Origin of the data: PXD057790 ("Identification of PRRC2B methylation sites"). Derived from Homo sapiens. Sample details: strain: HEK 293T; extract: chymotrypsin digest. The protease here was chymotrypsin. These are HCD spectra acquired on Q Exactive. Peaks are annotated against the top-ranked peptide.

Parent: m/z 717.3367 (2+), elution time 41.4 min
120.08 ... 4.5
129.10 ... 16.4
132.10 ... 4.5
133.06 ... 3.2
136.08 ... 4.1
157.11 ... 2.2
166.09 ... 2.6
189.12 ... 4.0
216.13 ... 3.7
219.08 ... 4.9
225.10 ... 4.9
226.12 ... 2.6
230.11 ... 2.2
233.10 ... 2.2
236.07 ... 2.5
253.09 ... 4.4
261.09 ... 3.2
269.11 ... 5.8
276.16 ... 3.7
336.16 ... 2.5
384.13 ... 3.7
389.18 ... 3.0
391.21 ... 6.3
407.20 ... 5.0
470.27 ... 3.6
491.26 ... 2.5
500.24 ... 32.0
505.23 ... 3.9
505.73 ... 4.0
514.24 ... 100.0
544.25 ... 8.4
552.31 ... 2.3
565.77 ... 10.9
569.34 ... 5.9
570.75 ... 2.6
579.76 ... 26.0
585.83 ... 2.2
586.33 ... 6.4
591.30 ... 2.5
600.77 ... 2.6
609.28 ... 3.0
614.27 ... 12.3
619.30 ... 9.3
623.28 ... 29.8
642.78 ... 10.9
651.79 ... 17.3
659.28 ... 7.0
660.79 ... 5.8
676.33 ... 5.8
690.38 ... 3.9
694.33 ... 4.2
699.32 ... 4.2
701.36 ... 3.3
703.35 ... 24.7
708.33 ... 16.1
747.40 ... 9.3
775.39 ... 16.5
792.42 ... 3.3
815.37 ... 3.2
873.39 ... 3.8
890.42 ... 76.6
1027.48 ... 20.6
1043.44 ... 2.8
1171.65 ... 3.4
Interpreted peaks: 120.08 imm. F, 132.10 y1, 189.12 y2, 219.08 int. MS, 225.10 int. DH-CO, 253.09 int. DH, 269.11 int. HM, 276.16 y3, 384.13 int. DHM, 389.18 y4-H2O, 391.21 b3, 407.20 y4, 505.23 b9-H2O²⁺, 505.73 b9-H2O²⁺ 13C, 514.24 b9²⁺, 544.25 y5, 570.75 b10-H2O²⁺, 579.76 b10²⁺, 591.30 a5, 614.27 b11-H2O²⁺, 619.30 b5, 623.28 b11²⁺, 642.78 b12-H2O²⁺, 651.79 b12²⁺, 659.28 y6, 676.33 b6, 708.33 p-H2O²⁺, 747.40 a7, 775.39 b7, 815.37 y8, 873.39 b8-NH3, 890.42 b8, 1027.48 b9
Sequence: RFSPMGVDHMSGL
Reliability: very high
Modifications: none; Chemical formula: C61H96N18O18S2; Monoisotopic mass: 1432.6591 Da; Intensity explained: 72%; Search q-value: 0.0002; Observed mass: 1432.659 Da; Order not shown by the fragments: R1-S3, P4-M5